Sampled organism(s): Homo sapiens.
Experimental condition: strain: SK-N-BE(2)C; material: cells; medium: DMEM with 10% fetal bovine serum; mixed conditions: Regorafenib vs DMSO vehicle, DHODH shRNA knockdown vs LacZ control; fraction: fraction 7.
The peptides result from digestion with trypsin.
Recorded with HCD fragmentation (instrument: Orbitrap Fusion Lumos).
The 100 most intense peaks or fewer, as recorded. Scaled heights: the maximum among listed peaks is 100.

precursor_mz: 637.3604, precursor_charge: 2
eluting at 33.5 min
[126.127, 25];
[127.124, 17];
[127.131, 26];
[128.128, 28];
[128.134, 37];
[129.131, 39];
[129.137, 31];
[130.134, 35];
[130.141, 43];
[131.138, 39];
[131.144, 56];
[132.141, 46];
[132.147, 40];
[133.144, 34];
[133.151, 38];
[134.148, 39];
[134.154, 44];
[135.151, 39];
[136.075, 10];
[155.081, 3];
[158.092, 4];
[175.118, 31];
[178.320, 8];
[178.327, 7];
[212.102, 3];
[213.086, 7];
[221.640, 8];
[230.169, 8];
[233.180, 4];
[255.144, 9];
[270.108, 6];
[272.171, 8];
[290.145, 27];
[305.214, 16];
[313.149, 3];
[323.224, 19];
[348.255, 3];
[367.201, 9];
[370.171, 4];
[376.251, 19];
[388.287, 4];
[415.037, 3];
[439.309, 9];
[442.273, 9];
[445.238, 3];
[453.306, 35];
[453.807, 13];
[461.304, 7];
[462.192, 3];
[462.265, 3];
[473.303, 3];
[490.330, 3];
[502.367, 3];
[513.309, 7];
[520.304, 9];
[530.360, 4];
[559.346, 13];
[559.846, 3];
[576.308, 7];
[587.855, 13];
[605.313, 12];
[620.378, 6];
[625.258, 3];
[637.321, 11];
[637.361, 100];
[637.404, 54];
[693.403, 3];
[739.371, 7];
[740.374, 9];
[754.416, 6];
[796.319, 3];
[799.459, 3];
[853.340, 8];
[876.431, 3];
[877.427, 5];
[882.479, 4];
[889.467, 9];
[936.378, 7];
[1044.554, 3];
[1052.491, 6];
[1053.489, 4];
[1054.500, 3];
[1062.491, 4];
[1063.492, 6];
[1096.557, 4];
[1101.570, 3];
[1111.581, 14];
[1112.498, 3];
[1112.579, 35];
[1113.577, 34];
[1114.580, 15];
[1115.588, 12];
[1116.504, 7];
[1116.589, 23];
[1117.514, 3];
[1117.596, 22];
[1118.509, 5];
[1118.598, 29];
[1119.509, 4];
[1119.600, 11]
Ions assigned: reporter ion (126.127) | reporter ion (127.124) | reporter ion (127.131) | reporter ion (128.128) | reporter ion (128.134) | reporter ion (129.131) | reporter ion (129.137) | reporter ion (130.134) | reporter ion (130.141) | reporter ion (131.138) | reporter ion (131.144) | reporter ion (132.141) | reporter ion (132.147) | reporter ion (133.144) | reporter ion (133.151) | reporter ion (134.148) | reporter ion (134.154) | reporter ion (135.151) | y1-NH3 (158.092) | y1 (175.118) | y2-NH3 (255.144) | y2 (272.171) | cleaved tag (305.214) | y4 (442.273) | b3 (520.304) | p(2+) (637.361) | y7 (754.416) | y9 (882.479) | b7 (889.467)
Possible peptides:
- (+304.21)-SGAPSQGIPR (90%)
Formula: C48[13C]7H93N15[15N]2O17
Calculated monoisotopic mass: 1272.7111 Da
Error: -3.8 ppm
Share of listed intensity explained: 56%
Order not fixed by the main ion series: G2-A3, P4-Q6